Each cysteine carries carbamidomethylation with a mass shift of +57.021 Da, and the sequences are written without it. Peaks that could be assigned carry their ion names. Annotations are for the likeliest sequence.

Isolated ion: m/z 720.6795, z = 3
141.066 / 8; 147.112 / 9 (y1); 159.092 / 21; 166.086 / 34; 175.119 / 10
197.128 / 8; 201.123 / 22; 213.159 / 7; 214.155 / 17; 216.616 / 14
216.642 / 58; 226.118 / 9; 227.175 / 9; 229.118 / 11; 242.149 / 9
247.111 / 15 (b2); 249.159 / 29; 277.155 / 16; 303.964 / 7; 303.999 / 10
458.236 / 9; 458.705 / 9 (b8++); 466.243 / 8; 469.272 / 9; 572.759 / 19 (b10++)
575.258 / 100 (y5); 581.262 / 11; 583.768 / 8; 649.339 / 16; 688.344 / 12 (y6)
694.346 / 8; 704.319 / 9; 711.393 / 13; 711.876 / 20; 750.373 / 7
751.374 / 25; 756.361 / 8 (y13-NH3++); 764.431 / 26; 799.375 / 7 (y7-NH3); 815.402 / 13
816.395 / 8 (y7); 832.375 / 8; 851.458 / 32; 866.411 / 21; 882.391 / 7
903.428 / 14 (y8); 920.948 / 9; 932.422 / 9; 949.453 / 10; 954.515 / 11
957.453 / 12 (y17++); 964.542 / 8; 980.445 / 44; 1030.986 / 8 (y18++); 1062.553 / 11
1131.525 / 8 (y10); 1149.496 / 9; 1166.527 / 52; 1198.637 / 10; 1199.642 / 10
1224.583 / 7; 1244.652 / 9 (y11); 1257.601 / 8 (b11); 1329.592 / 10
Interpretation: VM[Oxidation]AEANHFIDLSQIPCNGK
Probability correct: 0.99
Runners-up: none close
Mods: oxidation on M2
Molecular formula: C92H146N26O30S2
Theoretical neutral mass: 2159.0140 Da
Precursor mass error: +1.3 ppm
Intensity explained: 25%
Backbone bonds with an ion: 10 of 18
From protein: UDP-N-acetylglucosamine--peptide N-acetylglucosaminyltransferase 110 kDa subunit (OGT, A0A3S5ZPK0)
Taxon: Bos taurus
Precursor neutral mass: 2159.017 Da

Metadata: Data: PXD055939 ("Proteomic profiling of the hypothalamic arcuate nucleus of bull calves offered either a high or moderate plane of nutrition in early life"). Sample source (organism): Bos taurus. Recorded for this sample: material: hypothalamic arcuate nucleus. Cleavage enzyme: trypsin. Instrument used: Q Exactive HF. Fragmentation used: HCD.